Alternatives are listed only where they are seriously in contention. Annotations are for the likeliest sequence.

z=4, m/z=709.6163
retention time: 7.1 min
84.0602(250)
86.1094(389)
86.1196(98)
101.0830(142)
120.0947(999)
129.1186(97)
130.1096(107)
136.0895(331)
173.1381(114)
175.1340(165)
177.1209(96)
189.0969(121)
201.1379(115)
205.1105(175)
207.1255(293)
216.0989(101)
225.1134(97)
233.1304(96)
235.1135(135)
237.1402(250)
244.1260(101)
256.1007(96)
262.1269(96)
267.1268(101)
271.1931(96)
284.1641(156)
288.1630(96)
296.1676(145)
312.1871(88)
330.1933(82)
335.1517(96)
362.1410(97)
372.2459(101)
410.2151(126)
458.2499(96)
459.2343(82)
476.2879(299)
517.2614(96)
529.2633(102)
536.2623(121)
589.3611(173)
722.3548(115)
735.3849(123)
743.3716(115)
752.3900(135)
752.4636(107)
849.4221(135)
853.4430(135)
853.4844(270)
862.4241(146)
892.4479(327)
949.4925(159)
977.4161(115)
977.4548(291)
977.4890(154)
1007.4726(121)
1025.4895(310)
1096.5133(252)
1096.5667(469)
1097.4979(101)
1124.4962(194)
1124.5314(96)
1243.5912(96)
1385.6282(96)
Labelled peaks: 136.0895 is y2-NH3²⁺, 235.1135 is b2, 476.2879 is y4, 517.2614 is b5-H2O, 589.3611 is y5, 735.3849 is b7, 849.4221 is b8, 853.4844 is y7, 949.4925 is y18-H2O²⁺, 977.4890 is b10, 1025.4895 is y9, 1096.5667 is y10, 1124.5314 is b11, 1385.6282 is b14
Call: SFGSRSLNAGFFGGIQLAGDTYISTLR (prob. 90%)
Mods: none
Formula: C127H195N35O39
Calculated mass: 2834.4351 Da
Backbone bonds with an ion: 11 of 26
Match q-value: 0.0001
Measured neutral mass: 2834.436 Da
Order not shown by the fragments: S1-F2, G3-L7, A9-G10, F12-G14, I15-L17, G19-D20, T21-Y22, S24-R27

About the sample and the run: Recorded for this sample: organism: Helicobacter pylori. Digestion enzyme: trypsin.